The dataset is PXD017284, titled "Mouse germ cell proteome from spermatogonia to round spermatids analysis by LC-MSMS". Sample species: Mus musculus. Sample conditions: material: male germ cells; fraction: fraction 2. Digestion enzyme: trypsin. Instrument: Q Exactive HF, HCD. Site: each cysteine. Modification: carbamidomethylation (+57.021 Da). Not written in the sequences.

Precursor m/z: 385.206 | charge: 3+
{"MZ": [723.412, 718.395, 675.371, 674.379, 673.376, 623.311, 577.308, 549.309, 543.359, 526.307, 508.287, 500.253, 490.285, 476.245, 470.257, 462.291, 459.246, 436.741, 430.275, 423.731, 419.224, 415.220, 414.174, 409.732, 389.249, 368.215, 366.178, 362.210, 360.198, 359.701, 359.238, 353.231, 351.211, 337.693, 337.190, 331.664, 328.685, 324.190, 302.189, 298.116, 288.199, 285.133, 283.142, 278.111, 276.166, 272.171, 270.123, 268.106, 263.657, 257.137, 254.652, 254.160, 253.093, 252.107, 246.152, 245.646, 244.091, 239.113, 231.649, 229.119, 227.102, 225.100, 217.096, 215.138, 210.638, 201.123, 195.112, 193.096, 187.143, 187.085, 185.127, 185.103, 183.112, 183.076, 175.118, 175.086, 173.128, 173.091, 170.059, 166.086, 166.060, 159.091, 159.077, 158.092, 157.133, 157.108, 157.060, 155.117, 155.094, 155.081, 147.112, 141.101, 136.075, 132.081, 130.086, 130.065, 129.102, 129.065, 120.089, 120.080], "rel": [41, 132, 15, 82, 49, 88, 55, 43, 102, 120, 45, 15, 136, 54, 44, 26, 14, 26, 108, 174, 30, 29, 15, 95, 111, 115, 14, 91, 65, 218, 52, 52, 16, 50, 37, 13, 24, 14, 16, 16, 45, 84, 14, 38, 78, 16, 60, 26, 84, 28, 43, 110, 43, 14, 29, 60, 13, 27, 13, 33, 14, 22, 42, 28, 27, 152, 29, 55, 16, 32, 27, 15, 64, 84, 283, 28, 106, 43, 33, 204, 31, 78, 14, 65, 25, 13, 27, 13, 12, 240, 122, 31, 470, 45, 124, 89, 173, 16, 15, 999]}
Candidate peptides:
1) RPVHLDQAAF	high
Chemical formula: C52H80N16O14
Share of listed intensity explained: 31%
Organism: Mus musculus
Cleavage: one end was not made by the enzyme
Residues the ladder does not order: R1-P2
Ion assignments:
  120.08 imm F
  166.09 y1
  245.65 b4++
  254.16 b2
  302.19 b5++
  353.23 b3
  359.70 b6++
  366.18 internal HLD
  415.22 b7-NH3++
  423.73 b7++
  459.25 b8++
  462.29 a4
  490.29 b4
  577.31 precursor++
  718.40 b6